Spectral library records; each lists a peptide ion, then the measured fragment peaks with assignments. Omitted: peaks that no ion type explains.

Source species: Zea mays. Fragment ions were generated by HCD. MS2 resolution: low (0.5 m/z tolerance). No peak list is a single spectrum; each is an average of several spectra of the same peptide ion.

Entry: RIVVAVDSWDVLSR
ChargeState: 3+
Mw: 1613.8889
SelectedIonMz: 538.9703
data:
  159.2: 60  # imm. W
  175.2: 21  # y1
  244.2: 16  # y2-H2O
  262.2: 19  # y2
  375.3: 33  # y3
  440.4: 13  # a4
  468.5: 29  # b4
  474.4: 58  # y4
  475.4: 15  # y4 iso1
  511.5: 21  # a5
  522.4: 17  # b5-NH3
  589.5: 100  # y5
  590.4: 33  # y5 iso1
  610.6: 20  # a6
  638.6: 34  # b6
  639.6: 12  # b6 iso1
  753.6: 64  # b7
  754.5: 23  # b7 iso1
  775.5: 32  # y6
  822.6: 20  # b8-H2O
  840.6: 38  # b8
  841.6: 16  # b8 iso1
  862.5: 25  # y7
  977.5: 26  # y8
  978.5: 12  # y8 iso1
  1141.6: 12  # b10
Reliability: 99%

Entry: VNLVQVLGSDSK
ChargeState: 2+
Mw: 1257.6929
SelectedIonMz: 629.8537
data:
  299.2: 7  # a3
  349.2: 12  # y3
  350.2: 1  # y3 iso1
  398.3: 9  # a4
  426.3: 13  # b4
  436.3: 17  # y4
  606.4: 88  # y6
  607.4: 15  # y6 iso1
  636.5: 4  # b6-NH3
  687.5: 9  # y7-H2O
  705.5: 68  # y7
  833.5: 100  # y8
  932.6: 93  # y9
  933.6: 27  # y9 iso1
  1045.7: 50  # y10
  1046.7: 17  # y10 iso1
  1159.7: 12  # y11
  1160.7: 4  # y11 iso1
Reliability: 99%

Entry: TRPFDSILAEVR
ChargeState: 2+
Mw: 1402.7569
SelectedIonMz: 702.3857
data:
  617.4: 56  # b5
  787.6: 67  # y7
  788.6: 18  # y7 iso1
  902.6: 20  # y8
  1102.7: 20  # a10
  1130.7: 75  # b10
  1131.7: 31  # b10 iso1
  1146.7: 100  # y10
  1147.7: 41  # y10 iso1
  1229.7: 10  # b11
Reliability: 99%